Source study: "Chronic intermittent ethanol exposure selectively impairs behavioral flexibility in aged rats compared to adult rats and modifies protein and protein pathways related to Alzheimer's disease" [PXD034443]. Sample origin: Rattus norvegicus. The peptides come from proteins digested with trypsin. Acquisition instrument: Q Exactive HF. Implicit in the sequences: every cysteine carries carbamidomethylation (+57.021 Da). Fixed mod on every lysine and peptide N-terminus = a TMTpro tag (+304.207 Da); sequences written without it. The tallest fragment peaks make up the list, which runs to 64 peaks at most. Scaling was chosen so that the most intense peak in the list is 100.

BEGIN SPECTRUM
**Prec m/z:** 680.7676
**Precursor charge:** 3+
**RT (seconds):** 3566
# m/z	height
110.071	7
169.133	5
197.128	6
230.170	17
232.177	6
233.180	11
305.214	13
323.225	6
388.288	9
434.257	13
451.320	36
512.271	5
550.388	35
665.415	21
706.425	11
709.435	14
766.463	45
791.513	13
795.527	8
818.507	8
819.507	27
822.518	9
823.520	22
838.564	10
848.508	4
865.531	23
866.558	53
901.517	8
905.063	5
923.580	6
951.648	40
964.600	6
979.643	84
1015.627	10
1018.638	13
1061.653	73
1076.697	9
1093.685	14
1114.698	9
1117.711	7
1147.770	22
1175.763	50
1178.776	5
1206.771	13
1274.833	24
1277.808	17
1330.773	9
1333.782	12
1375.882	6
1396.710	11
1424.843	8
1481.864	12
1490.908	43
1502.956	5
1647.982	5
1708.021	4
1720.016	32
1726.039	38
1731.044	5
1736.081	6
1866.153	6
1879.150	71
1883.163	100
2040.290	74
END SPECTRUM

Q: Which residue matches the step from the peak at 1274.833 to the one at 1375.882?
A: The residue mass of threonine (T) is 101.048, which matches the gap of 101.049.

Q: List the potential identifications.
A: EKIPVVTDVK
Probability: 0.99

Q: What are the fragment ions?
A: b3 at 979.643, p at 2040.290, y7 at 1061.653, b2 at 866.558, b5 at 1175.763, y4 at 766.463, b8 at 1490.908, a3 at 951.648, y1 at 451.320, y2 at 550.388, b6 at 1274.833, y5 at 865.531, a5 at 1147.770, y3 at 665.415, b1 at 434.257, tag ion at 305.214, a2 at 838.564, b4 at 1076.697, b7 at 1375.882, y6 at 964.600, internal PV at 197.128, internal PV-CO at 169.133, internal PVVTD at 512.271, y5-NH3 at 848.508

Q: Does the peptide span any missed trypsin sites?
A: Yes, 1; the enzyme did not cut after K2.